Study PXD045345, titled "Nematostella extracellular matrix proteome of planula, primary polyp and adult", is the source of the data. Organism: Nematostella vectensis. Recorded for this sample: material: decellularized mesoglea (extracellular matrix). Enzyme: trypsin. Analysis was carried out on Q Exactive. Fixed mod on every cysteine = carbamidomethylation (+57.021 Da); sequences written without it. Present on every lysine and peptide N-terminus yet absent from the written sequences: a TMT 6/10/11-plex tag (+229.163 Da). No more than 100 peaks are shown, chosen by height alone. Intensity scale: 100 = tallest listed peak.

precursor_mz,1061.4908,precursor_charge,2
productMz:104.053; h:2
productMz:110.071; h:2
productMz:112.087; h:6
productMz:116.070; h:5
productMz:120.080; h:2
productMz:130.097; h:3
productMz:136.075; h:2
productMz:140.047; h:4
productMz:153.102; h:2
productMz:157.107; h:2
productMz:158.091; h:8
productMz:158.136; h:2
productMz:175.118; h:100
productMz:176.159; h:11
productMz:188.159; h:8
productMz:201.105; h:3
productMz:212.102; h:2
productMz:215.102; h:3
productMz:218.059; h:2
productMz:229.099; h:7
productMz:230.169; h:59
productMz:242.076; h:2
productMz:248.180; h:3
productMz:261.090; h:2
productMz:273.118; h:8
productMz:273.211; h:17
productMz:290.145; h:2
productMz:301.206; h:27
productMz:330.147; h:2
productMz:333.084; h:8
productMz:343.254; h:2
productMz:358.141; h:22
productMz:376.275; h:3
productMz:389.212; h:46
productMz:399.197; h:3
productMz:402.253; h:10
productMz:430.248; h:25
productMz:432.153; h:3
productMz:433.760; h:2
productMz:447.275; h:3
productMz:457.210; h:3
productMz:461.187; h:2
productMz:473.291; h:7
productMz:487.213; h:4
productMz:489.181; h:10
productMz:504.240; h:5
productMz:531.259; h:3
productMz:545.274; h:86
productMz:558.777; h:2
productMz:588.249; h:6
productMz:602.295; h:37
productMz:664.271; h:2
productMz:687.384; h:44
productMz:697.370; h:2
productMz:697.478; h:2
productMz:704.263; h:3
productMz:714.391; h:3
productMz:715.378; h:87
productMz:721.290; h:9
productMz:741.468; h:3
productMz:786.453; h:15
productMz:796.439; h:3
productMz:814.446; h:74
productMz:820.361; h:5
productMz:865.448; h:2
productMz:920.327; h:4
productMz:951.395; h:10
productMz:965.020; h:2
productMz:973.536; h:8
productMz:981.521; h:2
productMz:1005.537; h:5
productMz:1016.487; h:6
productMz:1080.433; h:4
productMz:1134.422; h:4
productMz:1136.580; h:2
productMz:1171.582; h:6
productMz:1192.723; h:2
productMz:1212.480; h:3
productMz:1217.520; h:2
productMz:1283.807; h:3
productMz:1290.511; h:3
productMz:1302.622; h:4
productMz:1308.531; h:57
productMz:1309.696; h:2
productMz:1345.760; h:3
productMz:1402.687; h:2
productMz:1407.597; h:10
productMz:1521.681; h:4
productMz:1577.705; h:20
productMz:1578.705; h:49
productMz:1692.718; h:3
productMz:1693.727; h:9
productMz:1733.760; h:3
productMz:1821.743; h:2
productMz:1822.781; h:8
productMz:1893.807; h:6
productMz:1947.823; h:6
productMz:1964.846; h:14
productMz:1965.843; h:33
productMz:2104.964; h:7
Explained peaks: [(175.118, "y(1)"), (290.145, "y(2)"), (389.212, "y(3)"), (504.240, "y(4)"), (664.271, "y(5)"), (721.290, "y(6)"), (820.361, "y(7)"), (951.395, "y(8)"), (1080.433, "y(9)"), (1308.531, "y(11)"), (1407.597, "y(12)"), (1577.705, "y(14)"), (1692.718, "y(15)"), (301.206, "b(1)"), (430.248, "b(2)"), (545.274, "b(3)"), (602.295, "b(4)"), (715.378, "b(5)"), (814.446, "b(6)"), (1171.582, "b(9)"), (1302.622, "b(10)"), (1733.760, "b(14)"), (157.107, "y(1)-18"), (158.091, "y(1)-17"), (273.118, "y(2)-17"), (487.213, "y(4)-17"), (704.263, "y(6)-17"), (1290.511, "y(11)-18"), (697.370, "b(5)-18"), (796.439, "b(6)-18"), (273.211, "a(1)"), (402.253, "a(2)"), (687.384, "a(5)"), (786.453, "a(6)"), (201.105, "int. PM-28"), (215.102, "int. DV"), (218.059, "int. GC"), (229.099, "int. PM"), (261.090, "int. ME"), (333.084, "int. GCD"), (358.141, "int. PME"), (432.153, "int. VGCD"), (457.210, "int. VPME"), (489.181, "int. PMEM"), (588.249, "int. PMEMV"), (104.053, "immonium M"), (112.087, "immonium R-17"), (230.169, "cleaved tag")]
Best candidate: AEDGLVPMEMVGCDVDR
How sure: 0.99
Calculated monoisotopic mass: 2120.9744 Da; Explained intensity: 76%; Bond coverage: 15 of 16; From protein: Uncharacterized protein (NEMVEDRAFT_v1g223229, A7T734); Organism: Nematostella vectensis; Precursor neutral mass: 2120.967 Da; Order not fixed by the main ion series: P7-M8